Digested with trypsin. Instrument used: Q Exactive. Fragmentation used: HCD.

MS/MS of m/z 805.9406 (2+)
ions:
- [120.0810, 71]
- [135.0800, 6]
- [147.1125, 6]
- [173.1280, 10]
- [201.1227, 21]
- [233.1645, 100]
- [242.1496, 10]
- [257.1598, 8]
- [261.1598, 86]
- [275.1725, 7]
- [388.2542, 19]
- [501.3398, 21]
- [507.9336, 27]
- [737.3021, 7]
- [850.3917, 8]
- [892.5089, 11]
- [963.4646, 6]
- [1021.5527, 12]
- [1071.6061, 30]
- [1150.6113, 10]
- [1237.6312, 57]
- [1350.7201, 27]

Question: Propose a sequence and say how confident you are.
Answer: FLISEEDYLLLQK
Conf.: 0.99

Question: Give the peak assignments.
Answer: 233.1645: a2, 261.1598: b2, 120.0810: immonium F, 1237.6312: y10, 1350.7201: y11, 201.1227: internal IS, 501.3398: y4, 388.2542: y3, 1021.5527: y8, 892.5089: y7, 173.1280: internal IS-CO, 242.1496: internal LQ, 1150.6113: y9, 257.1598: y2-H2O, 275.1725: y2, 147.1125: y1